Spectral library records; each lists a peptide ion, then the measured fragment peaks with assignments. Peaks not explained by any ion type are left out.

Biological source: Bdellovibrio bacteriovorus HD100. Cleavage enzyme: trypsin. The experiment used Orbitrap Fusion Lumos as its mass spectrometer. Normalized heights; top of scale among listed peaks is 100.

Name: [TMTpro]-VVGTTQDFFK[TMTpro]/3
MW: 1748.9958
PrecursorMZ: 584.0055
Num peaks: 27
120.081 46 imm F
212.103 3 int TQ-H2O
230.113 7 int TQ
244.092 12 int QD
299.698 4 y2²⁺
305.214 11 tag ion
345.140 12 int TQD
376.288 13 a1
404.283 66 b1
451.320 100 y1
485.769 9 y5-H2O²⁺
503.351 45 b2
560.372 41 b3
598.388 86 y2
633.426 7 a4
643.409 24 b4-H2O
661.421 38 b4
734.473 3 a5
744.455 14 b5-H2O
745.456 20 y3
762.469 16 b5
860.481 13 y4
890.525 2 b6
971.520 3 y5-NH3
988.535 4 y5
1005.554 24 b7
1152.619 1 b8
Confidence in the match: 0.99

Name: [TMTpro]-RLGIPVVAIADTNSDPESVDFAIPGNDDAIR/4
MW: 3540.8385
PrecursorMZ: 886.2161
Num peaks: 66
120.080 8 imm F
175.118 6 y1
199.107 4 int PE-CO
227.102 11 int PE
235.107 2 int DF-CO
263.102 2 int DF
269.125 1 int PGN
288.202 2 y2
296.123 18 int PES-H2O
302.134 3 int SVD
314.134 8 int PES
334.139 3 int DFA
342.129 2 int DPE
359.239 11 y3
384.150 3 int PGND
429.208 17 y8²⁺
470.815 5 b6²⁺
474.266 9 y4
499.179 3 int PGNDD
520.350 10 b7²⁺
528.228 17 int PESVD
555.868 24 b8²⁺
589.292 2 y5
612.410 19 b9²⁺
647.929 12 b10²⁺
675.299 2 int PESVDF
703.336 3 y6
705.442 21 b11²⁺
705.943 22 b11²⁺ 13C
744.503 7 b4
755.965 7 b12²⁺
756.467 8 b12²⁺ 13C
760.356 11 y7
812.987 9 b13²⁺
840.383 4 y8-NH3
856.503 6 b14²⁺
857.005 7 b14²⁺ 13C
857.409 100 y8
905.010 7 b15-H2O²⁺
905.509 14 b15-NH3²⁺
914.016 63 b15²⁺
914.517 92 b15²⁺ 13C
970.493 13 y9
1027.065 5 b17²⁺
1027.565 7 b17²⁺ 13C
1039.693 4 b7
1041.530 11 y10
1061.574 3 b18-H2O²⁺
1062.074 8 b18-NH3²⁺
1110.730 5 b8
1169.118 2 b20-NH3²⁺
1177.630 5 b20²⁺
1178.129 14 b20²⁺ 13C
1188.598 6 y11
1223.814 4 b9
1251.159 1 b21²⁺
1251.656 3 b21²⁺ 13C
1294.847 2 b10
1303.623 8 y12
1402.690 1 y13
1403.685 1 y13 13C
1409.878 3 b11
1489.721 1 y14
1490.726 1 y14 13C
1827.033 2 b15
1828.032 3 b15 13C
Confidence in the match: 0.99

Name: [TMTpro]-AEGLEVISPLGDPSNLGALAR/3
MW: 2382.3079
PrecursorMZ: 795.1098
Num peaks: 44
175.119 5 y1
183.149 12 int PL-CO
185.092 5 int SP
211.144 5 int PL
246.155 2 y2
268.165 4 int PLG
280.164 2 int ISP-H2O
298.174 2 int ISP
299.135 4 int PSN
300.154 2 int EGL
355.197 2 int SPLG
359.240 2 y3
376.251 8 b1
383.192 16 int PLGD
449.760 2 y9²⁺
487.298 7 y5
505.292 9 b2
562.315 24 b3
600.380 3 y6
640.850 5 y13²⁺
641.349 8 y13²⁺ 13C
647.403 4 a4
675.398 29 b4
714.425 3 y7
776.444 7 a5
801.455 5 y8
804.441 100 b5
875.514 4 a6
898.508 88 y9
903.509 53 b6
988.593 2 a7
1013.533 7 y10
1014.536 7 y10 13C
1016.597 12 b7
1070.557 18 y11
1071.560 22 y11 13C
1085.619 7 b8-H2O
1103.628 5 b8
1104.631 6 b8 13C
1183.642 6 y12
1184.642 8 y12 13C
1263.675 2 y13-NH3
1280.692 19 y13
1367.721 10 y14
Confidence in the match: 0.99